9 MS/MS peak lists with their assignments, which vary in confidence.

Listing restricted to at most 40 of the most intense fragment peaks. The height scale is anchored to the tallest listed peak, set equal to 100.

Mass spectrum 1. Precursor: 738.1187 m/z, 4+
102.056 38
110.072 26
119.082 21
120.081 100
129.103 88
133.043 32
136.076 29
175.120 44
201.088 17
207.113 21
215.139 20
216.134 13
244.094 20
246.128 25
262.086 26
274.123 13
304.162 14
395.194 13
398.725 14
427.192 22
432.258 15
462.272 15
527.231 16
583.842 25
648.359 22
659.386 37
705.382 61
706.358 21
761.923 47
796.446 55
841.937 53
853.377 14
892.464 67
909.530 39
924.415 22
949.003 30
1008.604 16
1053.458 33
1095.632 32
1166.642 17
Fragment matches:
120.081  immonium F
892.464  y15^2
705.382  y12^2
796.446  y6
841.937  y14^2
761.923  y13^2
175.120  y1
909.530  y7
102.056  immonium E
659.386  y5
1053.458  b9
133.043  immonium C(cam)
1095.632  y9
949.003  y16^2
110.072  immonium H
262.086  internal TC[+57.0215]
246.128  internal C[+57.0215]L-28
583.842  y10^2
648.359  y11^2
427.192  b7^2
924.415  b8
207.113  a2
244.094  internal NE
215.139  internal LT
201.088  internal AE
527.231  b9^2
1008.604  y8
432.258  y3
462.272  b4
853.377  b7
304.162  y2
398.725  y6^2
216.134  internal SK
274.123  internal C[+57.0215]L
Candidate: FSKVEDM[+15.9949]AELTC[+57.0215]LNEASVLHNLKER (high, 99%)
Elemental formula: C125H205N35O43S2
Backbone bonds with an ion: 18 of 24
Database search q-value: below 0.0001

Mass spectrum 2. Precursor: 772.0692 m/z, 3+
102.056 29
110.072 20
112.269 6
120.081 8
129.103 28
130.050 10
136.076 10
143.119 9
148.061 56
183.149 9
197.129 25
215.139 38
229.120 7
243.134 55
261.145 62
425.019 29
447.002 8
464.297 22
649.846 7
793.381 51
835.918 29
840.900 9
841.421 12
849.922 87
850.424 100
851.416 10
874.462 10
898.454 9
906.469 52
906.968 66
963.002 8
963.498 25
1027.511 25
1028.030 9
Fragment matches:
850.424  b15^2 iso1
849.922  b15^2
906.968  b16^2 iso1
261.145  y2
148.061  y1
243.134  y2-18
906.469  b16^2
793.381  b14^2
215.139  internal TL
102.056  immonium E
197.129  internal TL-18
1027.511  b18^2
464.297  b4
110.072  immonium H
841.421  b15-17^2
130.050  y1-18
963.002  b17^2
649.846  b11^2
229.120  internal DL
Candidate: KVHVTKDM[+15.9949]TLEGDDLILEIE (fairly high, 90%)
Elemental formula: C100H168N24O36S
Backbone bonds with an ion: 8 of 19
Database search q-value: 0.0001

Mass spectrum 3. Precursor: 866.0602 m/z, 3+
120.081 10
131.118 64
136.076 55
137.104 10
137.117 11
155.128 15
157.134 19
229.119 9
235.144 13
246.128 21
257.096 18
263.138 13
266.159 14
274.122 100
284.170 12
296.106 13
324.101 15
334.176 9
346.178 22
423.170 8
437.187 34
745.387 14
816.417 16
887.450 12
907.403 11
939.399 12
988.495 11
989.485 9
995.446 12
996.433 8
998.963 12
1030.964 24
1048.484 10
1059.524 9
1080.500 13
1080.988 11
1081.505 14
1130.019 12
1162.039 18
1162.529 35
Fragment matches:
274.122  b2
136.076  immonium Y
437.187  b3
1030.964  y19^2
246.128  a2
1162.039  y21^2
324.101  internal C[+57.0215]Y
1080.500  y20^2
263.138  internal YV
235.144  internal YV-28
296.106  internal C[+57.0215]Y-28
998.963  y19-64^2
995.446  y18^2
120.081  immonium F
229.119  internal LD
334.176  internal YVA
423.170  internal C[+57.0215]YV
Candidate: LC[+57.0215]YVALDFEQEM[+15.9949]AMAASSSSLEK (low, 45%) or LC[+57.0215]YVALDFEQEMAM[+15.9949]AASSSSLEK (very low, 15%)
Positional isomers that this scan does not fully resolve.

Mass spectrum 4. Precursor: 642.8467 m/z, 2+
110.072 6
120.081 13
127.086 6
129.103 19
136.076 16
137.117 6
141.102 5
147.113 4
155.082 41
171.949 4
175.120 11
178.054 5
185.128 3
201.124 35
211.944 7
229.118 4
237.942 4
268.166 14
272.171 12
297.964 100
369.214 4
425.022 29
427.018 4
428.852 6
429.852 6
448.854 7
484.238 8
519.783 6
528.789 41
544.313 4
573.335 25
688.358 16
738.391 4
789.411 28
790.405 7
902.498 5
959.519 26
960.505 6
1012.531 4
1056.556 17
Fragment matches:
528.789  y10^2
201.124  a2
789.411  y7
959.519  y9
573.335  y5
1056.556  y10
688.358  y6
268.166  internal IPG
272.171  y2
175.120  y1
484.238  internal PGLTD
519.783  y10-18^2
902.498  y8
369.214  internal PGLT
229.118  b2
Candidate: DIPGLTDTTVPR (high, 99%)
Elemental formula: C55H93N15O20
Backbone bonds with an ion: 8 of 11
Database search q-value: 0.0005

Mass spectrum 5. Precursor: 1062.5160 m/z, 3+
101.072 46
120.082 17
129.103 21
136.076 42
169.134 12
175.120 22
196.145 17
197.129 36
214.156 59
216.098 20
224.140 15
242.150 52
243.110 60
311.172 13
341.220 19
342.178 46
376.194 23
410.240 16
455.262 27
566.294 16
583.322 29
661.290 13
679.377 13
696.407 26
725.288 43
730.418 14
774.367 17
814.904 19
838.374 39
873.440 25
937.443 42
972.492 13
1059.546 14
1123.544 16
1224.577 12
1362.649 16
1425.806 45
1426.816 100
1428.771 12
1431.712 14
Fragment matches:
214.156  a2
242.150  b2
101.072  a1
725.288  y6
937.443  y8
136.076  immonium Y
838.374  y7
873.440  y8-64
376.194  y3
175.120  y1
216.098  internal QS
814.904  b13-18^2
1123.544  y10
1362.649  y13-64
224.140  b2-18
1059.546  y10-64
1431.712  b11
661.290  y6-64
Candidate: QLYEEEIRELQSQISDTSVVLSM[+15.9949]DNSR (fairly high, 90%)
Elemental formula: C132H217N37O52S
Backbone bonds with an ion: 8 of 26
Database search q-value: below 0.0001

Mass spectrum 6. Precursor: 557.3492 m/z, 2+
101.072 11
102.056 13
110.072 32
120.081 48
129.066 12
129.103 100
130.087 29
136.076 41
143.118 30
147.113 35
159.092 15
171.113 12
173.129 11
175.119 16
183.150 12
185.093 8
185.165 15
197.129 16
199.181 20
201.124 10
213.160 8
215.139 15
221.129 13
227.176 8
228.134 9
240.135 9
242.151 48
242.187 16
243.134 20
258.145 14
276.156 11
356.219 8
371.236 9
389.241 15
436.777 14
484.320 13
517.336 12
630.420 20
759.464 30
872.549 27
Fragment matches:
129.103  y1-18
242.151  b3
147.113  y1
759.464  y6
130.087  y1-17
872.549  y7
630.420  y5
389.241  y3
436.777  y7^2
258.145  y2-18
102.056  immonium E
129.066  b2
517.336  y4
101.072  a2
276.156  y2
356.219  internal LLE
Candidate: AGLLELKIEK (high, 99%)
Elemental formula: C51H92N12O15
Backbone bonds with an ion: 8 of 9
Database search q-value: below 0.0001

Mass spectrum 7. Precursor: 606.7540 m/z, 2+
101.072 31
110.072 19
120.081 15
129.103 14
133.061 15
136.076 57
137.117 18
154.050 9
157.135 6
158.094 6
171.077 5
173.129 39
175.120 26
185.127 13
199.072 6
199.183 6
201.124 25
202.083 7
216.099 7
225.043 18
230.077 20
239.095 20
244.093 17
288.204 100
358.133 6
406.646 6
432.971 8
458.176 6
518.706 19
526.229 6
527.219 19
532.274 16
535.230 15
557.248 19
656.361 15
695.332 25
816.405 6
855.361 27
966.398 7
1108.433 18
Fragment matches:
288.204  y2
136.076  immonium Y
101.072  immonium Q
855.361  y6
175.120  y1
695.332  y5
230.077  b2
244.093  internal DQ
532.274  y4
202.083  a2
216.099  internal DQ-28
966.398  y7-17
358.133  b3
158.094  y1-17
Candidate: NDQC[+57.0215]YEDIR (high, 99%)
Elemental formula: C48H73N15O20S
Backbone bonds with an ion: 6 of 8
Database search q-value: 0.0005

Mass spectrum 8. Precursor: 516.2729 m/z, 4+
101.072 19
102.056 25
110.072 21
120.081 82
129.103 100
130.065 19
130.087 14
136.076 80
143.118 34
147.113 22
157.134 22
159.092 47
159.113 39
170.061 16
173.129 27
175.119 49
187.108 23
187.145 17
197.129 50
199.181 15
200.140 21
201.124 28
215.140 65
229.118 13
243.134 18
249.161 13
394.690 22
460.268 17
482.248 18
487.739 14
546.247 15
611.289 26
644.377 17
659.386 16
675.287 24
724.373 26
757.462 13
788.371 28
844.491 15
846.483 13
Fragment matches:
136.076  immonium Y
215.140  a2
175.119  y1
788.371  y6
724.373  y6-64
611.289  y5-64
102.056  a1
675.287  y5
394.690  y6^2
110.072  immonium H
243.134  b2
482.248  y4-64
546.247  y4
487.739  y8^2
Candidate: ELLDYKGVGISVLEM[+15.9949]SHR (fairly high, 90%)
Elemental formula: C90H148N24O29S
Backbone bonds with an ion: 6 of 17
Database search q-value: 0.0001

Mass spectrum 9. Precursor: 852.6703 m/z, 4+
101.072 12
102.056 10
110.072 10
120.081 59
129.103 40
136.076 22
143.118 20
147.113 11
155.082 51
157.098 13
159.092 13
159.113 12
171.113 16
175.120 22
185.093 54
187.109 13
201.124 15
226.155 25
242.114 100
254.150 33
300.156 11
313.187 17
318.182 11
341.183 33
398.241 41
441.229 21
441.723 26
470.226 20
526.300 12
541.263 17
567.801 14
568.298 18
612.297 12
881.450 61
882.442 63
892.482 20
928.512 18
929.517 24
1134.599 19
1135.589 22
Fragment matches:
242.114  b3
881.450  y10
185.093  b2
155.082  internal PG
398.241  y4
129.103  y1-18
341.183  b4
254.150  internal PGV
226.155  y2-18
441.229  y10^2
143.118  internal VA-28
470.226  b5
1134.599  y13
568.298  y13^2 iso1
541.263  b6
313.187  a4
171.113  internal VA
567.801  y13^2
157.098  a2
612.297  b7
526.300  y6
300.156  internal VEA
147.113  y1
102.056  immonium E
Candidate: [+42.0106]-AAGVEAAAEVAATEIKM[+15.9949]EEESGAPGVPSGNGAPGPK (fairly high, 90%)
Elemental formula: C143H231N39O55S
Backbone bonds with an ion: 11 of 35
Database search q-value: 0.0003

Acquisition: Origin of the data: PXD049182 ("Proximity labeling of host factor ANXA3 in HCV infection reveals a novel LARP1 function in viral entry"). Experimental condition: organism: Homo sapiens; hepatitis C virus; strain: Huh7.5; material: cell lysate streptavidin pull-down; extract: biotinylated proteins, streptavidin enrichment, in-gel trypsin digest. The protease used was trypsin. The instrument in this experiment was Q Exactive; ions were fragmented by HCD.